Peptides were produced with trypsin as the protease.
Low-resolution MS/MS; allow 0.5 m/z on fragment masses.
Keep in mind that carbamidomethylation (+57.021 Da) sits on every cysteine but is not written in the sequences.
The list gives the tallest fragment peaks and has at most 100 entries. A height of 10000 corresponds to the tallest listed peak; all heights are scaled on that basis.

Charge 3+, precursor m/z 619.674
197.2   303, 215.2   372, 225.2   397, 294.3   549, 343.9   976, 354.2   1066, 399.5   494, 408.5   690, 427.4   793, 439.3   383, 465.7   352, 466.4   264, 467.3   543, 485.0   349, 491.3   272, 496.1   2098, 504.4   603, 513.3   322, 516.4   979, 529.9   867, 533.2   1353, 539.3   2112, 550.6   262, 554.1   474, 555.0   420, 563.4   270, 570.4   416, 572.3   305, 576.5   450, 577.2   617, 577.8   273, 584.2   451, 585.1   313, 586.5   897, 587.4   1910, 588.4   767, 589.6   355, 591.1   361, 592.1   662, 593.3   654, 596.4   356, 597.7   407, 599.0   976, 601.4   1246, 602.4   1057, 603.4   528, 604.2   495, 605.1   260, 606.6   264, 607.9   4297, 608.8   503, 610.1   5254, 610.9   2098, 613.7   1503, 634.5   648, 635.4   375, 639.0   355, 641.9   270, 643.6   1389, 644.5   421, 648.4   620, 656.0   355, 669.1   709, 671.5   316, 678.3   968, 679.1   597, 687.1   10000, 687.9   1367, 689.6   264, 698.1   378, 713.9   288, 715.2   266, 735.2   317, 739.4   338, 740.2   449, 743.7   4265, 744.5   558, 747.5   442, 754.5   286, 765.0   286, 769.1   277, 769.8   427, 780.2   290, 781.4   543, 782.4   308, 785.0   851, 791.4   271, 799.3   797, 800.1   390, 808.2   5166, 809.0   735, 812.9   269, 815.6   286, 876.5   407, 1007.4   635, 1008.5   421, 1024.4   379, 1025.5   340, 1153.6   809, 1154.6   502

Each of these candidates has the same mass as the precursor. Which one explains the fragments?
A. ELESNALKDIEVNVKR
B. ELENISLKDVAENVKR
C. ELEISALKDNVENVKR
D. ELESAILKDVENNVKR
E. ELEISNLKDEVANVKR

It is E, ELEISNLKDEVANVKR. For the b and y ions, the match counts are 7 for A, 12 for B, 11 for C, 7 for D and 18 for E.

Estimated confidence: confident
Identified fragments:
mz,ion
516.4,y4
587.4,y5
815.6,y7
529.9,y9^2
643.6,y11^2
687.1,y12^2
743.7,y13^2
496.1,y13^3
808.2,y14^2
539.3,y14^3
572.3,b5
354.2,b3-18
215.2,a2
343.9,y6^2 or b6^2
586.5,b10^2 or y10^2
1153.6,b10-18 or y10-18
613.7,prec-18^3
588.4,y5 iso1